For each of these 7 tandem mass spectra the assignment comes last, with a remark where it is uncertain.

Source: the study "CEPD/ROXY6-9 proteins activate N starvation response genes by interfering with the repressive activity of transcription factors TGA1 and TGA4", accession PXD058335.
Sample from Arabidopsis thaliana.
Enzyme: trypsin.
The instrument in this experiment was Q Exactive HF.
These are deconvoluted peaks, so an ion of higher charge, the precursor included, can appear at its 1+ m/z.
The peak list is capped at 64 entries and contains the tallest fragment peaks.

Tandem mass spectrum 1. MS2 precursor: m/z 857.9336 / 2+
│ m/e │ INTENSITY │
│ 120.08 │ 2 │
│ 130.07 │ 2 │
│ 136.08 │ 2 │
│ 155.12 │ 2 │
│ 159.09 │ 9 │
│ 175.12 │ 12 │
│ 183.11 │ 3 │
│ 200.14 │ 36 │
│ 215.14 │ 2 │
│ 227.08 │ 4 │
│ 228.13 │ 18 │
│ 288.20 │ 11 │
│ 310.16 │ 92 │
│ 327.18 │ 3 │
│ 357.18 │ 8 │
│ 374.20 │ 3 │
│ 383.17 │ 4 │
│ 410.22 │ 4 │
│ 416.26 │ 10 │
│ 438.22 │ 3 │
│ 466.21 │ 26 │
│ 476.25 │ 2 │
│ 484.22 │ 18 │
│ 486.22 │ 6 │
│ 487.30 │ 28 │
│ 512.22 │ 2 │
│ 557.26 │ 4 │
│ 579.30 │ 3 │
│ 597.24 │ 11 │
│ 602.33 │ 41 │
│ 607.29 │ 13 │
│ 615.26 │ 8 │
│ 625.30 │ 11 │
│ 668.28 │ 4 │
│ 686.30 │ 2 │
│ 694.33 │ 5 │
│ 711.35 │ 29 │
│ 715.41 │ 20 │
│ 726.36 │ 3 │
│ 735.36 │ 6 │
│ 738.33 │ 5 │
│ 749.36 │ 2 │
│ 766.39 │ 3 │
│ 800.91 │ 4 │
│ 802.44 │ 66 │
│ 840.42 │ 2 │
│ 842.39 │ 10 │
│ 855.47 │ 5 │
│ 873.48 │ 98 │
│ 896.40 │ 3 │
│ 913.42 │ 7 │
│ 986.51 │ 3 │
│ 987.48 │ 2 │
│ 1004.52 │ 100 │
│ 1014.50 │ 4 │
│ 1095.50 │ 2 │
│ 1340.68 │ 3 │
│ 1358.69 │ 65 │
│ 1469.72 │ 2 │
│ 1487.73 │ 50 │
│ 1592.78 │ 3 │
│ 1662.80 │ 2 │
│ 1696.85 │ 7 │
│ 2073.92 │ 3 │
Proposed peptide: NLEK(bio)MASIDAQLR
Match probability: 45%
Other contenders: NIEK(bio)MASIDAQLR, probability 45%
Peak annotations for the leading candidate: 1004.52 y9 | 873.48 y8 | 802.44 y7 | 1358.69 y10 | 1487.73 y11 | 602.33 y5 | 200.14 a2 | 711.35 b4 | 487.30 y4 | 466.21 internal EK(bio)-H2O | 715.41 y6 | 484.22 internal EK(bio) | 228.13 b2 | 175.12 y1 | 288.20 y2 | 842.39 b5 | 416.26 y3 | 615.26 internal EK(bio)M | 357.18 b3 | 913.42 b6 | 735.36 y11-H2O++ | 486.22 internal K(bio)M | 855.47 y8-H2O | 694.33 b4-NH3 | 557.26 internal K(bio)MA | 800.91 y12++ | 986.51 y9-H2O | 1340.68 y10-H2O | 896.40 b6-NH3 | 686.30 internal EK(bio)MA | 1469.72 y11-H2O | 987.48 y9-NH3

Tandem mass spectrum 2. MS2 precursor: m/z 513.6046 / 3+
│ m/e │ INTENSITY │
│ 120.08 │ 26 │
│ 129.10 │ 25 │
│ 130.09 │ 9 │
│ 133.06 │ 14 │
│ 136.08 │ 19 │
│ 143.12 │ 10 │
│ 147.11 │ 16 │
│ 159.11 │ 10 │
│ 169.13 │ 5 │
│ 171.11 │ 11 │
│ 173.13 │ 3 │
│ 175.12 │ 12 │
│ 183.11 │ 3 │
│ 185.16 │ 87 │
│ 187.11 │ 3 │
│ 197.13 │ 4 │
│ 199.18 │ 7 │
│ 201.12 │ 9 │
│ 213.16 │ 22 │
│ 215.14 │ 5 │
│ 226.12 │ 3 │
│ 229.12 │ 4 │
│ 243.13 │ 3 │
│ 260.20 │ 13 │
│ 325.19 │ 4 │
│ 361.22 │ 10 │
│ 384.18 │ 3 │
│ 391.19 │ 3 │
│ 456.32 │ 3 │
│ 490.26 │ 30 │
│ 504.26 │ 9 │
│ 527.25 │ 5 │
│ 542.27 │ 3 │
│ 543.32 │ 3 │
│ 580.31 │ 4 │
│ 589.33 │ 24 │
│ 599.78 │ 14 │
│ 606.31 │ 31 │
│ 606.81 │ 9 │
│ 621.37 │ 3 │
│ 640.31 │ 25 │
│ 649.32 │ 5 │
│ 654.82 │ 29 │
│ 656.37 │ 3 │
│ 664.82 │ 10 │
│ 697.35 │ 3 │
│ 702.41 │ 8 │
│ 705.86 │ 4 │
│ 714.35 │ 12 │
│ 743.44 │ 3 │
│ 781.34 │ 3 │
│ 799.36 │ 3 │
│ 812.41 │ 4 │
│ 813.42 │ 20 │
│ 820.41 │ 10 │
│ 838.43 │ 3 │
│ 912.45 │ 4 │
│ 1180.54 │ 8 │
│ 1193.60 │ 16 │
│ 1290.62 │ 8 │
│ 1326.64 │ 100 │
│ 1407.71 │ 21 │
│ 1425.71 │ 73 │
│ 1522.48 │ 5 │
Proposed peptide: LVDSKDIVELELK and a calcium ion in place of two protons (+37.947 Da), position not fixed by the fragments
Match probability: 90%
Peak annotations: 1326.64 y11 | 185.16 a2 | 1425.71 y12 | 606.31 y10++ | 654.82 y11-H2O++ | 640.31 b11++ | 129.10 y1-H2O | 213.16 b2 | 1407.71 y12-H2O | 147.11 y1 | 260.20 y2 | 130.09 y1-NH3 | 201.12 internal DI-CO | 215.14 internal LE-CO | 229.12 internal DI | 243.13 internal LE

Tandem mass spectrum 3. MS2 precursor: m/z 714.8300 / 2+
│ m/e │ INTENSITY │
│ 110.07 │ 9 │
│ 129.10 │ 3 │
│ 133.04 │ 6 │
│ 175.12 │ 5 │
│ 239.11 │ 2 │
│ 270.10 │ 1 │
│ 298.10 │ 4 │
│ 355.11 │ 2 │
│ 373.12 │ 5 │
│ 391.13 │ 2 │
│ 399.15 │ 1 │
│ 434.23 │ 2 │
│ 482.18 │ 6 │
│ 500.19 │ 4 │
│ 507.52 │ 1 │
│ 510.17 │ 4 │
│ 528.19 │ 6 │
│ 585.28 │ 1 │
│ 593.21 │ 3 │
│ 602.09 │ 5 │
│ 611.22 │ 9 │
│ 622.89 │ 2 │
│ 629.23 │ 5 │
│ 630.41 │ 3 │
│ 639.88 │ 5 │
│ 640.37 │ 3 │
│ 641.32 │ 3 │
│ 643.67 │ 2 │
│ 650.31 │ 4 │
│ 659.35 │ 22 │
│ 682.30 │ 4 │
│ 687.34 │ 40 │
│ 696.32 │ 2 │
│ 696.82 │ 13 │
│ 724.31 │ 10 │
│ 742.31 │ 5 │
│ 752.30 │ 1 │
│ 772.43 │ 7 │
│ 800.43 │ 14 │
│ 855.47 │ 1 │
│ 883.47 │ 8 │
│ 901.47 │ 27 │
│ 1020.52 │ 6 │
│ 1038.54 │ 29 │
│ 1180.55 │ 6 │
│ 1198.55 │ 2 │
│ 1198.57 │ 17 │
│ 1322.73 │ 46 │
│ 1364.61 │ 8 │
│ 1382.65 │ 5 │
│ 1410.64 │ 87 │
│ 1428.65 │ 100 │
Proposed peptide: ETC(cam)HTLPQS(fo)ATR
Match probability: 40%
Other contenders: ETC(cam)HTLPQSAT(fo)R, probability 25%
Peak annotations for the leading candidate: 1428.65 p | 687.34 y6 | 1038.54 y9 | 901.47 y8 | 1198.57 y10 | 800.43 y7 | 724.31 b6-H2O | 110.07 imm H | 611.22 b5-H2O | 883.47 y8-H2O | 528.19 b4 | 133.04 imm C(cam) | 1020.52 y9-H2O | 1180.55 y10-H2O | 742.31 b6 | 175.12 y1 | 373.12 b3-H2O | 629.23 b5 | 500.19 a4 | 510.17 b4-H2O | 650.31 y11++ | 391.13 b3 | 399.15 internal TC(cam)H

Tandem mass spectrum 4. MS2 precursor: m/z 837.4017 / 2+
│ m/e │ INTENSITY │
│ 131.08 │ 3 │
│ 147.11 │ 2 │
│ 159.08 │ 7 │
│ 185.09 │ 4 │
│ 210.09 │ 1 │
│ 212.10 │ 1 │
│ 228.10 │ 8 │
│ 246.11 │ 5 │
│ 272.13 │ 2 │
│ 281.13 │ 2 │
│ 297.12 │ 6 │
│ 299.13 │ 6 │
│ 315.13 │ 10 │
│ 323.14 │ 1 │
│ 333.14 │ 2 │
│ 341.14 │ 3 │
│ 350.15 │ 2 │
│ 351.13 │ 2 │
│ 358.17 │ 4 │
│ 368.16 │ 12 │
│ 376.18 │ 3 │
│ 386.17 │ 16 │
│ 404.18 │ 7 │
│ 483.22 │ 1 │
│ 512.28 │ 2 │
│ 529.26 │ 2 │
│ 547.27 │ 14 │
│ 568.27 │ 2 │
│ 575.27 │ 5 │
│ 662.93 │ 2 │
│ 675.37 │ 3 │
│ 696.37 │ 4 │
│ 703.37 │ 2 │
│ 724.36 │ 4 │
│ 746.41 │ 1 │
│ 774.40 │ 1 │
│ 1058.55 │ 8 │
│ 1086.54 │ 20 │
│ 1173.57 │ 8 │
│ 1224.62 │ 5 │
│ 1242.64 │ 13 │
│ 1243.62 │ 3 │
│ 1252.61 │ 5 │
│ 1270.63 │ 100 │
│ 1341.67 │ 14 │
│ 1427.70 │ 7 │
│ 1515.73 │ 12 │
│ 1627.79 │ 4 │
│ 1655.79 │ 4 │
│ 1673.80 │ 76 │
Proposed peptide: SASSAPSPS(fo)QAKPSSEK
Match probability: 45%
Other contenders: SASSAPS(fo)PSQAKPSSEK, probability 25%; SASSAPSPSQAK(fo)PSSEK, probability 15%
Peak annotations for the leading candidate: 1270.63 y12 | 1673.80 p | 1086.54 y10 | 386.17 b5-H2O | 1341.67 y13 | 547.27 y5 | 1515.73 y15 | 315.13 b4-H2O | 1173.57 y11 | 228.10 b3-H2O | 159.08 b2 | 404.18 b5 | 246.11 b3 | 1252.61 y12-H2O | 185.09 internal PS | 341.14 internal PS(fo)Q | 131.08 a2 | 376.18 a5 | 675.37 y6 | 272.13 internal PSS | 333.14 b4 | 529.26 y5-H2O | 147.11 y1 | 483.22 b6-H2O | 746.41 y7 | 323.14 internal PS(fo)Q-H2O

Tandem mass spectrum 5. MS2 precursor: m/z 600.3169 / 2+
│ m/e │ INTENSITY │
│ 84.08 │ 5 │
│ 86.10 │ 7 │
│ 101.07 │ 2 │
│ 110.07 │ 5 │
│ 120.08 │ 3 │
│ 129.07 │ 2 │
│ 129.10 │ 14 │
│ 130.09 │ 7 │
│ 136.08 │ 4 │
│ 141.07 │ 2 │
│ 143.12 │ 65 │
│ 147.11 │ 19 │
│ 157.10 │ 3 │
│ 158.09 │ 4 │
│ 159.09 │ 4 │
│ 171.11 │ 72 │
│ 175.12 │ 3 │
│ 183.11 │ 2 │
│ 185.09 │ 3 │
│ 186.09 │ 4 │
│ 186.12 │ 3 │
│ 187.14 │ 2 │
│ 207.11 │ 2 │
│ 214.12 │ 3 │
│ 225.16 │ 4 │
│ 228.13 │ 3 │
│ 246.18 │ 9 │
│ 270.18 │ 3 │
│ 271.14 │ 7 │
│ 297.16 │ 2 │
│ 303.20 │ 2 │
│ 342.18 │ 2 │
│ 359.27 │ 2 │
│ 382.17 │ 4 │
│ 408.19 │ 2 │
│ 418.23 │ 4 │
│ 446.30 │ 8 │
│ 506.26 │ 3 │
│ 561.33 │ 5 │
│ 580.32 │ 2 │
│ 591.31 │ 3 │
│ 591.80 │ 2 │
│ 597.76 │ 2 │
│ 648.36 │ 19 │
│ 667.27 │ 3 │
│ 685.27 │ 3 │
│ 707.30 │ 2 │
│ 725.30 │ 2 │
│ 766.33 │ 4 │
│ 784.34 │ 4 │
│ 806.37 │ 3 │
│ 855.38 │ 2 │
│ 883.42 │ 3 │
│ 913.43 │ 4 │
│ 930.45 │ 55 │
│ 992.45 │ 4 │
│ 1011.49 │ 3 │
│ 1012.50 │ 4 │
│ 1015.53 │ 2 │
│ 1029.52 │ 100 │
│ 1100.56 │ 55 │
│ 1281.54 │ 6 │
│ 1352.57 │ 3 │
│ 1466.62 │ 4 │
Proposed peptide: VAVD(-h2o)GQSDSIVK
Match probability: 85%
Modified residues: dehydration on D4
Chemical formula: C51H86N14O19
Explained intensity: 80%
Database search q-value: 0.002
Peak annotations: 1029.52 y10 | 171.11 b2 | 143.12 a2 | 930.45 y9 | 1100.56 y11 | 648.36 y6 | 147.11 y1 | 129.10 y1-H2O | 246.18 y2 | 446.30 y4 | 130.09 y1-NH3 | 86.10 imm L/I | 84.08 imm K-NH3 | 561.33 y5 | 382.17 internal VD(-h2o)GQ | 1012.50 y10-NH3 | 913.43 y9-NH3 | 158.09 internal GQ-CO | 186.09 internal GQ | 591.31 p-H2O++ | 270.18 b3 | 506.26 y10-H2O++ | 101.07 imm Q | 591.80 p-NH3++ | 359.27 y3

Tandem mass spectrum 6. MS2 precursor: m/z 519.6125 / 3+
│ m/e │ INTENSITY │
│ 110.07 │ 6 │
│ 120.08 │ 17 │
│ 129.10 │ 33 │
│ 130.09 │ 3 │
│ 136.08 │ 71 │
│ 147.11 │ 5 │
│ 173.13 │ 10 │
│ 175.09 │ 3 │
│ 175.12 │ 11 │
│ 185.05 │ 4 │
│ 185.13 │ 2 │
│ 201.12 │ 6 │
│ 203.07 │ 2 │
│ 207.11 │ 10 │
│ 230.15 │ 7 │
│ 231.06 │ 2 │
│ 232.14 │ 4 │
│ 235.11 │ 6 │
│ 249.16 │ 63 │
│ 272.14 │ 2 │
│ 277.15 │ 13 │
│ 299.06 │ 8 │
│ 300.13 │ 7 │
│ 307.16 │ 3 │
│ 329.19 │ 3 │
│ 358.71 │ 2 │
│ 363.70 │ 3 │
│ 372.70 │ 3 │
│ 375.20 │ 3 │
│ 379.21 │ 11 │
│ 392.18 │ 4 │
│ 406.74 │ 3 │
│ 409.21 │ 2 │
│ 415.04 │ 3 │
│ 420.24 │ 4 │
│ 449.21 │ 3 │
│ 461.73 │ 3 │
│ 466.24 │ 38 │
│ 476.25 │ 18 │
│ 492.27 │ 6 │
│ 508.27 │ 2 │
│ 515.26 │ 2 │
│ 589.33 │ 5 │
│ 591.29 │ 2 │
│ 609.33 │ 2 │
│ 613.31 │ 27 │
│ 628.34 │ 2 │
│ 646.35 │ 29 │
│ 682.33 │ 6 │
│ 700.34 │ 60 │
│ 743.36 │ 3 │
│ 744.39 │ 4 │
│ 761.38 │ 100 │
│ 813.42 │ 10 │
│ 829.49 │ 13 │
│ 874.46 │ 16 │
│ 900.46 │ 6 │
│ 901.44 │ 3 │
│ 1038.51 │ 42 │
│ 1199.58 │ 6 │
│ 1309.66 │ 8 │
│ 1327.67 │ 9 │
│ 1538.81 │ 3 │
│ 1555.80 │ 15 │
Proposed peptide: TKKPW(ox)SLSFSFGR
Match probability: 70%
Peak annotations: 700.34 y6 | 466.24 y4 | 613.31 y5 | 120.08 imm F | 379.21 y3 | 175.12 y1 | 813.42 y7 | 1327.67 y11 | 1309.66 y11-H2O | 230.15 b2 | 900.46 y8 | 682.33 y6-H2O | 1199.58 y10 | 232.14 y2 | 420.24 b7-H2O++ | 372.70 b6++ | 307.16 y5++ | 329.19 b5++ | 363.70 b6-H2O++ | 591.29 y10-H2O++

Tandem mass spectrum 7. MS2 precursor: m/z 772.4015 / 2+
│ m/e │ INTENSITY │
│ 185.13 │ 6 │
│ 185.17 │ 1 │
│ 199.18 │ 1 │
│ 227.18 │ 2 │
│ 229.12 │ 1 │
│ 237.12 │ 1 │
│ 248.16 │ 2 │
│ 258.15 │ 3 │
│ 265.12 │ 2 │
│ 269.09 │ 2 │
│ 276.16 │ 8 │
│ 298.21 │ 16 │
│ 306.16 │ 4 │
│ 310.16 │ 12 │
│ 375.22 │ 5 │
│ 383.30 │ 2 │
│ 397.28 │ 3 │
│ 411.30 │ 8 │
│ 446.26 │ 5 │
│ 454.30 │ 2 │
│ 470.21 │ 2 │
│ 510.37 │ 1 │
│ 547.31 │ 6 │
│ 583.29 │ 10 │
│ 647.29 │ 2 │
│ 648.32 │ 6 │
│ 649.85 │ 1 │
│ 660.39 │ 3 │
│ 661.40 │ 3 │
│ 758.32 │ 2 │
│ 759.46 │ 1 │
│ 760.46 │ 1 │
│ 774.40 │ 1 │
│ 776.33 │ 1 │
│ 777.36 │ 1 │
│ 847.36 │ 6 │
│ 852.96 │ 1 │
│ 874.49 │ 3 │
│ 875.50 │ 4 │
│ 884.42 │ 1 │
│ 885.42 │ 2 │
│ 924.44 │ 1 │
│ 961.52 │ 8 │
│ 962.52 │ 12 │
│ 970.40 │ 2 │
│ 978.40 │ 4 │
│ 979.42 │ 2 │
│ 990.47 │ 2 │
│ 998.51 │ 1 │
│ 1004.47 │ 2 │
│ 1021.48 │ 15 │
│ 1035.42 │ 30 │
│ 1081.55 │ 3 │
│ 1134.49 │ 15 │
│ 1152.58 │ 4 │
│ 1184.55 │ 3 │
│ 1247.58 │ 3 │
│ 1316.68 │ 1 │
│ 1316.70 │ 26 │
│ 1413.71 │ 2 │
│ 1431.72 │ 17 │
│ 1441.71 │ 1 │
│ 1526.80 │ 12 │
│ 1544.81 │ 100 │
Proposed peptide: IDK(bio)SDVLTAVEK
Match probability: 40%
Peak annotations: 583.29 b3 | 961.52 y9 | 276.16 y2 | 547.31 y5 | 375.22 y3 | 446.26 y4 | 258.15 y2-H2O | 874.49 y8 | 660.39 y6 | 229.12 b2 | 884.42 b6 | 759.46 y7